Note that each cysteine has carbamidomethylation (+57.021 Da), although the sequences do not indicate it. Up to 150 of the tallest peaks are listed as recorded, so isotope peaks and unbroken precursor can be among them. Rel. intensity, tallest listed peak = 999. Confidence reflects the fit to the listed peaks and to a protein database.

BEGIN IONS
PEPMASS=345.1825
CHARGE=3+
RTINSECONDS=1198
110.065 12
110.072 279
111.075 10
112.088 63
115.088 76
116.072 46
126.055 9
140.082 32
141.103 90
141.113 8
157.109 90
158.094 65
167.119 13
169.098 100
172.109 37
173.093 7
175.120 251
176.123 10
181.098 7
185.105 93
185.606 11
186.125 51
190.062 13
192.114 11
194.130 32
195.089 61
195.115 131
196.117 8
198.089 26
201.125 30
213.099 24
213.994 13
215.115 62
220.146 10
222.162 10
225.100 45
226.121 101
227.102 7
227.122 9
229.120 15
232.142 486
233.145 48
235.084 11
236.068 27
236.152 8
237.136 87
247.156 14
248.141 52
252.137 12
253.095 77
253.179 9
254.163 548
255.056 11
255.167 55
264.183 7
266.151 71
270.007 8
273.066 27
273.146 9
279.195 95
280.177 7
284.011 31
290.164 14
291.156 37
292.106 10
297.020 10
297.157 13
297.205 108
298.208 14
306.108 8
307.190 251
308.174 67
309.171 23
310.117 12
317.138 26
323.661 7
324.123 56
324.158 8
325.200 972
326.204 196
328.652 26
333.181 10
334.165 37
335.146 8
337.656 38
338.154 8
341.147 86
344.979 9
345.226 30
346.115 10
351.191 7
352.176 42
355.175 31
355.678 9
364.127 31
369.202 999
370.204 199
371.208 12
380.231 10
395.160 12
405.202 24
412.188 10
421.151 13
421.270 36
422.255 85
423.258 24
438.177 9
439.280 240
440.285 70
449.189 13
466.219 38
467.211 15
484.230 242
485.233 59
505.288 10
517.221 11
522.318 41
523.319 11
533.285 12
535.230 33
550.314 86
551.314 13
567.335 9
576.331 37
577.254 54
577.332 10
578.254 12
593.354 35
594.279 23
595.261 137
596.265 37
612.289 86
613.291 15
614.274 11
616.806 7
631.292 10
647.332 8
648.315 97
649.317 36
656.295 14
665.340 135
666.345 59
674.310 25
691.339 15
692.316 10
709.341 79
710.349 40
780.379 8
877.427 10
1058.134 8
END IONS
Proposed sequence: RPAPQDHGR
Confidence: very high, 99%
Also possible: none found
Mods: none
Calculated mass: 1032.5213 Da
Mass error: +4.2 ppm
Matched intensity: 78%
Bond coverage: 8 of 8
Matched peaks: 175.120: y(1); 232.142: y(2); 369.202: y(3); 185.105: y(3)^2; 484.230: y(4); 612.289: y(5); 709.341: y(6); 355.175: y(6)^2; 780.379: y(7); 877.427: y(8); 254.163: b(2); 325.200: b(3); 422.255: b(4); 550.314: b(5); 665.340: b(6); 157.109: y(1)-H2O; 158.094: y(1)-NH3; 215.115: y(2)-NH3; 351.191: y(3)-H2O; 352.176: y(3)-NH3; 466.219: y(4)-H2O; 594.279: y(5)-H2O; 595.261: y(5)-NH3; 692.316: y(6)-NH3; 236.152: b(2)-H2O; 237.136: b(2)-NH3; 307.190: b(3)-H2O; 308.174: b(3)-NH3; 533.285: b(5)-NH3; 647.332: b(6)-H2O; 648.315: b(6)-NH3; 297.205: a(3); 522.318: a(5); 141.103: internal PA-CO; 169.098: internal PA; 195.089: internal HG; 225.100: internal DH-CO; 226.121: internal PQ; 253.095: internal DH; 266.151: internal PAP; 297.157: internal APQ; 310.117: internal DHG; 341.147: internal PQD; 412.188: internal APQD; 438.177: internal QDHG; 535.230: internal PQDHG; 110.072: imm H; 112.088: imm R-NH3; 111.075: imm H 13C; 176.123: y(1) 13C; 185.606: y(3)^2 13C; 227.122: internal PQ 13C; 233.145: y(2) 13C; 255.167: b(2) 13C; 298.208: a(3) 13C; 326.204: b(3) 13C; 355.678: y(6)^2 13C; 370.204: y(3) 13C; 371.208: y(3) 13C2; 423.258: b(4) 13C; 485.233: y(4) 13C; 523.319: a(5) 13C; 551.314: b(5) 13C; 596.265: y(5)-NH3 13C; 613.291: y(5) 13C; 649.317: b(6)-NH3 13C; 666.345: b(6) 13C; 710.349: y(6) 13C

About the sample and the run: Sample source (organism): Homo sapiens. The protein sample was treated with trypsin for digestion. Note that fragmentation was by HCD.